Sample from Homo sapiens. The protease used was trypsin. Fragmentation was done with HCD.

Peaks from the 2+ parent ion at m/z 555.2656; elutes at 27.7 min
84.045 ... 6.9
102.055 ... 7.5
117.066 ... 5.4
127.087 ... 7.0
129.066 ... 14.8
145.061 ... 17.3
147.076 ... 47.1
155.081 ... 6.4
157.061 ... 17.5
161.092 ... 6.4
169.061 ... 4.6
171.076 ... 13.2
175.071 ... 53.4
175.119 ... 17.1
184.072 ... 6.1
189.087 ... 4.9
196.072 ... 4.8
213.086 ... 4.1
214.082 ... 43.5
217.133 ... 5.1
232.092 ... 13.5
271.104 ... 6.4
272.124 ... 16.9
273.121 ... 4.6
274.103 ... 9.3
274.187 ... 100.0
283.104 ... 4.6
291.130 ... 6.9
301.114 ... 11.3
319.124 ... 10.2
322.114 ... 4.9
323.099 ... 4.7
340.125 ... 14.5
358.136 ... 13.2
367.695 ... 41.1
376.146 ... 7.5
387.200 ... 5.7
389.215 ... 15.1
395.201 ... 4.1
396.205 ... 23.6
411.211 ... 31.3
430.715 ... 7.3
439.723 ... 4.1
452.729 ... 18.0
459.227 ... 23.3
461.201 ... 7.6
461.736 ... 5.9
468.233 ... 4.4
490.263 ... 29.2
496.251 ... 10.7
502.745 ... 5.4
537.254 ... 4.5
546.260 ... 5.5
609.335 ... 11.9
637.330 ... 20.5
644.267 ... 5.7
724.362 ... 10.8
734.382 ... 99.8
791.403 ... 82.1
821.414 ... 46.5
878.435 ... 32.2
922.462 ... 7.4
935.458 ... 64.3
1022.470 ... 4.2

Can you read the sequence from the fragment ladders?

For precursor m/z 555.2656 and charge 2+: neutral mass 1108.517 Da.

In the y series, reading runs from the C-terminus and begins at water plus a proton (19.018):
y1 175.119: +156.101 = R
y2 274.187: +99.068 = V
y3 389.215: +115.028 = D
y4 490.263: +101.048 = T
y5 637.330: +147.067 = F
y6 734.382: +97.052 = P
y7 791.403: +57.021 = G
y8 878.435: +87.032 = S
y9 935.458: +57.023 = G
From the last y ion to the intact peptide (MH+): 174.07 = a gap consistent with S + S

With a proton (1.007) as the starting point, the b ladder from the N-terminus reads:
b2 175.071: +174.064 = a gap consistent with S + S
b3 232.092: +57.021 = G
b4 319.124: +87.032 = S
b5 376.146: +57.022 = G

Reading, N- to C-terminus: <174.064>GSGPFTDVR (unresolved stretches are given as masses).

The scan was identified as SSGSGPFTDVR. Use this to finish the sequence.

174.064 = SS (calculated 174.064)
The peptide's calculated mass is 1108.515 Da.

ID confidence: almost certain, 99%
Peak identities: 117.066 internal SG-CO | 127.087 internal GP-CO | 145.061 internal SG | 147.076 a2 | 155.081 internal GP | 157.061 b2-H2O | 175.071 b2 | 175.119 y1 | 214.082 b3-H2O | 232.092 b3 | 274.187 y2 | 291.130 a4 | 301.114 b4-H2O | 319.124 b4 | 358.136 b5-H2O | 367.695 y6²⁺ | 376.146 b5 | 387.200 y7-H2O²⁺ | 389.215 y3 | 396.205 y7²⁺ | 430.715 y8-H2O²⁺ | 439.723 y8²⁺ | 459.227 y9-H2O²⁺ | 461.201 internal PFTD | 468.233 y9²⁺ | 490.263 y4 | 502.745 y10-H2O²⁺ | 546.260 precursor-H2O²⁺ | 637.330 y5 | 734.382 y6 | 791.403 y7 | 878.435 y8 | 935.458 y9